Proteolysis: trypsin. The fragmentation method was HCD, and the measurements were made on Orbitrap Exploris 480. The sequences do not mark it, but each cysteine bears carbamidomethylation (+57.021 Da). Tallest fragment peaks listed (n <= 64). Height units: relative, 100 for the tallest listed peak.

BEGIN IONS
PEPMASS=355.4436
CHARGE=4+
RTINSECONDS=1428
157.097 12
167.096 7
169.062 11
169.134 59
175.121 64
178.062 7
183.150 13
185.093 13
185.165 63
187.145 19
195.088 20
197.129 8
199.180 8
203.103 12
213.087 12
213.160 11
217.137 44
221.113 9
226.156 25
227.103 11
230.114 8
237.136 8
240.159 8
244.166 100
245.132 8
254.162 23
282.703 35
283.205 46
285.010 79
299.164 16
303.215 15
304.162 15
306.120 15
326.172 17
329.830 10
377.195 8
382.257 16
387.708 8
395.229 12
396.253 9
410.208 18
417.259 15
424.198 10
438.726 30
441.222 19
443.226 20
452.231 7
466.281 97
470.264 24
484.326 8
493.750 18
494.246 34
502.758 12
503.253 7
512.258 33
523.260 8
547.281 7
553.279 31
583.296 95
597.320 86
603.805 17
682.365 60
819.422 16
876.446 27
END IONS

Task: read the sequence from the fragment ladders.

The precursor appears at m/z 355.4436 with charge 4+; its neutral mass is 1417.745 Da.

Reading the y ions from the C-terminus, with water plus a proton (19.018) as the start:
y1 175.121: +156.103 = R
y2 304.162: +129.041 = E
y3 441.222: +137.060 = H
y4 512.258: +71.036 = A
y5 583.296: +71.038 = A
y6 682.365: +99.069 = V
y7 819.422: +137.057 = H
y8 876.446: +57.024 = G
How far from the last y ion to MH+? 542.31 = residues not identified by this step

The steps fix (542.31 Da)GHVAAHER, where a mass stands for residues that they leave open.

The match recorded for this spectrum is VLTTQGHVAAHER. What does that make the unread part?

VLTTQ accounts for the 542.31 gap (calc. 542.306).
Peptide mass: 1417.743 Da (calculated).

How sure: almost certain, 99%
Assigned peaks:
| m/z | ion |
|---|---|
| 175.121 | y1 |
| 304.162 | y2 |
| 441.222 | y3 |
| 221.113 | y3²⁺ |
| 512.258 | y4 |
| 583.296 | y5 |
| 682.365 | y6 |
| 819.422 | y7 |
| 876.446 | y8 |
| 438.726 | y8²⁺ |
| 502.758 | y9²⁺ |
| 553.279 | y10²⁺ |
| 603.805 | y11²⁺ |
| 213.160 | b2 |
| 424.198 | y3-NH3 |
| 494.246 | y4-H2O |
| 493.750 | y9-H2O²⁺ |
| 185.165 | a2 |